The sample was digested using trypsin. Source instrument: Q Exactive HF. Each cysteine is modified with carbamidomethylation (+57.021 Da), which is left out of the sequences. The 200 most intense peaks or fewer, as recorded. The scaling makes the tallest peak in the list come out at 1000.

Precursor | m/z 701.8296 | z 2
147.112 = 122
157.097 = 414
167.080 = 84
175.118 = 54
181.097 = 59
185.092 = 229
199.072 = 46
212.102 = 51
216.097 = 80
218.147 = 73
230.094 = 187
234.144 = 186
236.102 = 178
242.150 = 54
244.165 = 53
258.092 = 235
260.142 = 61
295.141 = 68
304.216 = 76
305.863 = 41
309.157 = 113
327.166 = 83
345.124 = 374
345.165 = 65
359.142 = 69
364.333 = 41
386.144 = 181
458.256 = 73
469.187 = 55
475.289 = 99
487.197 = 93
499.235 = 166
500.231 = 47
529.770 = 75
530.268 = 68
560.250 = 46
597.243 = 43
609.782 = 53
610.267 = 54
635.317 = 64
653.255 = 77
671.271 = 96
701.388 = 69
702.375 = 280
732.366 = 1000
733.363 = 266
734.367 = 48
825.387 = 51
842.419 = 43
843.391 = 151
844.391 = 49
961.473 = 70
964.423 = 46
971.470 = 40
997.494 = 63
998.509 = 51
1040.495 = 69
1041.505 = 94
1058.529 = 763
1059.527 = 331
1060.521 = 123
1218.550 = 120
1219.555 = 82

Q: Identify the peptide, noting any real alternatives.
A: SPCPTQPCQLSK
Posterior probability: 0.99

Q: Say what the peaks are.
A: y1 at 147.112, a2 at 157.097, b2-18 at 167.080, b2 at 185.092, int PC-28 at 230.094, y2 at 234.144, int QL at 242.150, int PC at 258.092, int PTQ-18 at 309.157, int PTQ at 327.166, b3 at 345.124, y4-17 at 458.256, y4 at 475.289, int CPTQ at 487.197, int PCQL at 499.235, y9^2 at 529.770, y9^2+i at 530.268, y10^2 at 609.782, y5 at 635.317, b6 at 671.271, y6 at 732.366, y6+i at 733.363, y6+2i at 734.367, y7-18 at 842.419, y7-17 at 843.391, y7-17+i at 844.391, y8 at 961.473, y9-17 at 1041.505, y9 at 1058.529, y9+i at 1059.527, y9+2i at 1060.521, y10 at 1218.550, y10+i at 1219.555

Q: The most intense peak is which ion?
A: The peak at m/z 732.366 is y6: the last 6 residues (PCQLSK), charge 1+.